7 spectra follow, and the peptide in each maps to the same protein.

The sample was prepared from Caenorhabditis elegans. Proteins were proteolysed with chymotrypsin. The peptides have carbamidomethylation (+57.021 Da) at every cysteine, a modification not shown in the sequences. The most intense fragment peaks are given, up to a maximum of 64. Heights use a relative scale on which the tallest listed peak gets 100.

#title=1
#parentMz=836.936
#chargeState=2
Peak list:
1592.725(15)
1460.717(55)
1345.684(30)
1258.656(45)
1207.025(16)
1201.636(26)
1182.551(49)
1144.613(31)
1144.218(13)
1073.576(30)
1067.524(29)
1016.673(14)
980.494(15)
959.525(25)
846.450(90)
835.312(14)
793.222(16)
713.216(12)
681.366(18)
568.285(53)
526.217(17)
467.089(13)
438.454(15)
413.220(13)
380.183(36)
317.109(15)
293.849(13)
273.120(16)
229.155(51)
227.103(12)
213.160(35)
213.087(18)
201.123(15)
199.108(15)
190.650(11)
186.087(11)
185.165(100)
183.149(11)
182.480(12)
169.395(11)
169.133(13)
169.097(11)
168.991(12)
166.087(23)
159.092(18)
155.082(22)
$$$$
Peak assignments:
y(1) +F 166.09
y(7) 846.45
y(8) +L 959.53
y(9) +N 1073.58
y(10) +A 1144.61
y(11) +G 1201.64
y(12) +G 1258.66
y(13) +S 1345.68
y(14) +D 1460.72
b(2) +LV 213.16
a(2) 185.17
internal AN 186.09
internal SGGA 273.12
internal DSGG 317.11
internal PRQAD 568.29
internal PRQADI 681.37
Proposed peptide: LVDSGGANLPRQADIF 0.99

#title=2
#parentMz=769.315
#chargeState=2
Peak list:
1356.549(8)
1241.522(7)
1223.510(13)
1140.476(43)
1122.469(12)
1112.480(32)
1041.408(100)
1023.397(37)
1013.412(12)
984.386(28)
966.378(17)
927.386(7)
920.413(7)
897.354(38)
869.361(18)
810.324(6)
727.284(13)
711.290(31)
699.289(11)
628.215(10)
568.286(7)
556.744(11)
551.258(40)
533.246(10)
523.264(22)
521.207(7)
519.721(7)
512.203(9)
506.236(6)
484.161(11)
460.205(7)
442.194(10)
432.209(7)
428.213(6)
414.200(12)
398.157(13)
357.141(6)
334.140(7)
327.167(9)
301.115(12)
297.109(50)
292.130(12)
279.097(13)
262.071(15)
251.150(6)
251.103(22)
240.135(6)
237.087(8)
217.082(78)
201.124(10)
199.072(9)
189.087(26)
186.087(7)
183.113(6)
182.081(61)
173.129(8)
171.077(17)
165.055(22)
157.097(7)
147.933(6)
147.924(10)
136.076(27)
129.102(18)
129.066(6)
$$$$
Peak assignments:
y(1) +Y 182.08
y(2) +D 297.11
y(3) +T 398.16
b(3) +GGA 186.09
b(4) +D 301.12
b(5) +L 414.20
b(6) +H 551.26
b(7) +C 711.29
b(9) +GE 897.35
b(10) +S 984.39
b(11) +G 1041.41
b(11)(2+) 521.21
b(12) +V 1140.48
b(13) +T 1241.52
b(14) +D 1356.55
y(2)-H2O 279.10
b(6)-H2O 533.25
b(10)-H2O 966.38
b(11)-H2O 1023.40
b(11)-H2O(2+) 512.20
b(12)-H2O 1122.47
b(13)-H2O 1223.51
a(6) 523.26
a(9) 869.36
a(11) 1013.41
a(12) 1112.48
internal GA 129.07
internal GV-CO 129.10
internal GV 157.10
internal VT-CO 173.13
internal VT-H2O 183.11
internal ES-CO 189.09
internal ES-H2O 199.07
internal VT 201.12
internal ES 217.08
internal LH 251.15
internal HCGE 484.16
imm. Y 136.08
Proposed peptide: GGADLHCGESGVTDY 0.99

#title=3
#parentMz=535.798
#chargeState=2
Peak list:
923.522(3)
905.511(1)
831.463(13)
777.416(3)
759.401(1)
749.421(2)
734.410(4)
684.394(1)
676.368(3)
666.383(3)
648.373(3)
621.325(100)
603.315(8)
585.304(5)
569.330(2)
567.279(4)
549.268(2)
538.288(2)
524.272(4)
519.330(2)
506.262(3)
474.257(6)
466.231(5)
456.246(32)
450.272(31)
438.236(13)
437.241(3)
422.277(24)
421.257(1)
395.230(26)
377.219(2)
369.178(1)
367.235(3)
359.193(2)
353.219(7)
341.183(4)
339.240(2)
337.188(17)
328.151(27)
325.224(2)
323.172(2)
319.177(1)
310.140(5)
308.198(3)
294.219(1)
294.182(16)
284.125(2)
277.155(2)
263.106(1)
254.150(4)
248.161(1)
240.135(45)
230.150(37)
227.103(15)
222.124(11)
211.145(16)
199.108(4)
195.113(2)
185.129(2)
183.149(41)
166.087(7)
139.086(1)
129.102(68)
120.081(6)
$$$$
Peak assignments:
y(1) +F 166.09
y(2) +K 294.18
y(3) +T 395.23
y(4) +E 524.27
y(5) +P 621.33
y(6) +I 734.41
y(7) +P 831.46
b(2) +[-17.0265]-QK 240.14
b(3) +P 337.19
b(4) +I 450.27
b(6) +PE 676.37
b(7) +T 777.42
b(8) +K 905.51
y(2)-NH3 277.16
y(3)-H2O 377.22
y(4)-H2O 506.26
y(5)-H2O 603.32
y(6)-NH3(2+) 359.19
b(2)-H2O 222.12
b(3)-H2O 319.18
b(7)-H2O 759.40
a(4) 422.28
a(6) 648.37
a(7) 749.42
internal PI-CO 183.15
internal PE-CO 199.11
internal PI 211.15
internal PE 227.10
internal TK 230.15
internal PIP 308.20
internal PET-H2O 310.14
internal PET 328.15
internal KPI 339.24
internal PIPE 437.24
internal PETK 456.25
internal PIPET 538.29
internal PIPETK 666.38
imm. F 120.08
Proposed peptide: [-17.0265]-QKPIPETKF 0.99

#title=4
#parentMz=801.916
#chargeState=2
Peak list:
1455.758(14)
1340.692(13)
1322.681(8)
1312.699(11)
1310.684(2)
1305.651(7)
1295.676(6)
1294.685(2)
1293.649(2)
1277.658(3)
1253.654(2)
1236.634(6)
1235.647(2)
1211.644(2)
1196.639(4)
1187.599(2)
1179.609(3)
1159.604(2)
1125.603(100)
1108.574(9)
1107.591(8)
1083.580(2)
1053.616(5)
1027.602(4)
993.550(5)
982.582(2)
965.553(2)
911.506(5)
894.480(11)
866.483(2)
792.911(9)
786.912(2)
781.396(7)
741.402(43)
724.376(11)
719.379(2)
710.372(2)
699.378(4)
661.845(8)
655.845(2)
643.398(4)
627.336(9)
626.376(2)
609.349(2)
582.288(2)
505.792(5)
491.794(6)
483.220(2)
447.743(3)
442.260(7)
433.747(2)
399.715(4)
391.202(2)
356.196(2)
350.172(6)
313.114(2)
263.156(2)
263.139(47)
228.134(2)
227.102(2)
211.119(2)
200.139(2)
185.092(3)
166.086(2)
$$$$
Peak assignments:
y(1) +F 166.09
y(2) +P 263.14
y(3) +S 350.17
b(5) 626.38
b(6) +D 741.40
b(7)(2+) +G 399.72
b(8) +I 911.51
b(9)(2+) +V 505.79
b(10) +D 1125.60
b(11) +A 1196.64
b(12) +G 1253.65
b(12)(2+) 627.34
b(13) +S 1340.69
b(14)(2+) +P 719.38
b(2)-NH3 211.12
b(5)-NH3 609.35
b(6)-NH3 724.38
b(7)-NH3 781.40
b(7)-NH3(2+) 391.20
b(8)-NH3 894.48
b(8)-NH3(2+) 447.74
b(9)-NH3 993.55
b(10)-H2O 1107.59
b(10)-NH3 1108.57
b(11)-NH3 1179.61
b(12)-H2O 1235.65
b(12)-NH3 1236.63
b(13)-H2O 1322.68
b(13)-H2O(2+) 661.85
b(14)-H2O(2+) 710.37
a(13) 1312.70
prec-H2O(2+) 792.91
internal SP 185.09
Proposed peptide: ARERIDGIVDAGSPF 0.99

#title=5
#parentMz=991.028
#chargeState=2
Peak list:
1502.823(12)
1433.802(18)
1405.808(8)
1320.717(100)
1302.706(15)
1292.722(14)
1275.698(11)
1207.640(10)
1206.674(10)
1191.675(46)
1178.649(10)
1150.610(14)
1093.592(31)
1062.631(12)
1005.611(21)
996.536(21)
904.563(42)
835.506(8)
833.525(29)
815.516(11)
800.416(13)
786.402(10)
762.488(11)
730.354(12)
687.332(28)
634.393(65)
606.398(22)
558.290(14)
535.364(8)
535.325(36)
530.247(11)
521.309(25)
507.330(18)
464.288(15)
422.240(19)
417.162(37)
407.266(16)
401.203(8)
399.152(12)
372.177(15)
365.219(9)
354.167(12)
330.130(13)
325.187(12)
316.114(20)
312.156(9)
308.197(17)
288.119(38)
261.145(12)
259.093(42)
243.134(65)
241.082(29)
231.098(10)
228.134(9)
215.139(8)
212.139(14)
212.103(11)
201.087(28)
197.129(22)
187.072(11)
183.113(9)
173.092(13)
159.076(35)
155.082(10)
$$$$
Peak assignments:
y(2) +EL 261.15
b(3) +LGG 228.13
b(4) +P 325.19
b(5) +P 422.24
b(6) +L 535.33
b(7) +V 634.39
b(8) +K 762.49
b(9) +A 833.53
b(10) +A 904.56
b(11) +T 1005.61
b(12) +G 1062.63
b(13) +E 1191.68
b(14) +E 1320.72
b(15) +I 1433.80
y(2)-H2O 243.13
y(3)-H2O 372.18
y(5)-H2O 530.25
b(9)-H2O 815.52
b(14)-H2O 1302.71
b(16)-H2O 1502.82
a(6) 507.33
a(7) 606.40
a(14) 1292.72
a(15) 1405.81
internal GP 155.08
internal TG 159.08
internal AT 173.09
internal GE 187.07
internal AE 201.09
internal GGP 212.10
internal EE-CO 231.10
internal EE-H2O 241.08
internal EE 259.09
internal TGE 288.12
internal PPL 308.20
internal GEE 316.11
internal AEE 330.13
internal GPPL 365.22
internal EISA 401.20
internal PPLV 407.27
internal TGEE 417.16
internal PPLVK 535.36
Proposed peptide: LGGPPLVKAATGEEISAEEL 0.99

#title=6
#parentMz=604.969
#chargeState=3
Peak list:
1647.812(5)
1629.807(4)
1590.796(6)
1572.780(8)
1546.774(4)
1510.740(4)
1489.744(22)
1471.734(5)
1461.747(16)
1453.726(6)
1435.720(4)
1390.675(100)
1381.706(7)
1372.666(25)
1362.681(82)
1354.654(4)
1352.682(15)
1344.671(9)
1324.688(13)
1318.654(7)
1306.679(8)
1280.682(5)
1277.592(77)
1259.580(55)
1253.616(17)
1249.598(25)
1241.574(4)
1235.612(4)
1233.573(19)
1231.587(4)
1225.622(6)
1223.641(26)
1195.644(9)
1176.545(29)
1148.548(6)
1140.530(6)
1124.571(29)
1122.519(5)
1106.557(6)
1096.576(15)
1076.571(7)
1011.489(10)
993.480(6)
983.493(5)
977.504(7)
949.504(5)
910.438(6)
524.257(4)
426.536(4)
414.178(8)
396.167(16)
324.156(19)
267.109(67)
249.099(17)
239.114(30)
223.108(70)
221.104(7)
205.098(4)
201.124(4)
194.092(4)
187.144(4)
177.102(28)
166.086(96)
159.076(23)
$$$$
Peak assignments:
y(1) +F 166.09
y(2) +G 223.11
y(3) +T 324.16
b(2) +HE 267.11
b(3) +F 414.18
b(8)(2+) 524.26
b(9) +E 1176.55
b(10) +T 1277.59
b(11) +L 1390.68
b(12) +V 1489.74
b(13) +T 1590.80
b(14) +G 1647.81
y(2)-H2O 205.10
y(10)-H2O 1124.57
y(11)-H2O 1253.62
y(12)-H2O 1381.71
b(2)-H2O 249.10
b(3)-H2O 396.17
b(10)-H2O 1259.58
b(11)-H2O 1372.67
b(12)-H2O 1471.73
b(13)-H2O 1572.78
b(14)-H2O 1629.81
a(2) 239.11
a(9) 1148.55
a(10) 1249.60
a(11) 1362.68
a(12) 1461.75
internal TG 159.08
internal VT 201.12
Proposed peptide: HEFKERYGETLVTGF 0.98

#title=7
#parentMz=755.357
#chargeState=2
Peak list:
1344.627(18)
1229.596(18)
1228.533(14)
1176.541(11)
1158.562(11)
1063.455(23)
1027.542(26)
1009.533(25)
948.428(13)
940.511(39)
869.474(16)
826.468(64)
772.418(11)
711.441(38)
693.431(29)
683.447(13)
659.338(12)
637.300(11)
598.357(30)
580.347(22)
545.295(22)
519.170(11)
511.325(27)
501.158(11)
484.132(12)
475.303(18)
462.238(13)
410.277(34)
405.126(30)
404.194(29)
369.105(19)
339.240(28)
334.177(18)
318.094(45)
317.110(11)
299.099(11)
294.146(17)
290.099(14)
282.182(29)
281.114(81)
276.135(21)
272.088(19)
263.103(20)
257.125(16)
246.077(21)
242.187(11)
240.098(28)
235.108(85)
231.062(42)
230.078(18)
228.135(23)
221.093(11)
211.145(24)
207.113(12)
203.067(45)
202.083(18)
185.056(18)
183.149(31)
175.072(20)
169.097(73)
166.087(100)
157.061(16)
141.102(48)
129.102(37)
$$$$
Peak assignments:
y(1) +F 166.09
y(2) +D 281.11
y(11) 1228.53
b(2) +AP 169.10
b(3) +I 282.18
b(4) +K 410.28
b(5) +T 511.33
b(6) +S 598.36
b(7) +I 711.44
b(8) +D 826.47
b(9) +N 940.51
b(10) +S 1027.54
b(12) +SD 1229.60
b(13) +D 1344.63
y(2)-H2O 263.10
b(6)-H2O 580.35
b(7)-H2O 693.43
b(10)-H2O 1009.53
a(2) 141.10
a(7) 683.45
internal SS-H2O 157.06
internal SS 175.07
internal PI-CO 183.15
internal SD-H2O 185.06
internal NS 202.08
internal SD 203.07
internal PI 211.15
internal DN 230.08
internal DD 231.06
internal IK 242.19
internal SSD-H2O 272.09
internal SSD 290.10
internal DNS-H2O 299.10
internal DNS 317.11
internal SDD 318.09
internal PIK 339.24
internal SSDD 405.13
Proposed peptide: APIKTSIDNSSDDF 0.99

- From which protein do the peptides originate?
  Probable methylcrotonoyl-CoA carboxylase beta chain, mitochondrial (mccc-2, P34385).

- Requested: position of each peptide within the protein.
  APIKTSIDNSSDDF (74-87), ARERIDGIVDAGSPF (128-142), LVDSGGANLPRQADIF (215-230), LGGPPLVKAATGEEISAEEL (286-305), GGADLHCGESGVTDY (306-320), HEFKERYGETLVTGF (390-404), QKPIPETKF (595-603).

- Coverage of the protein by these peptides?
  A total of 104 of 608 residues (17%).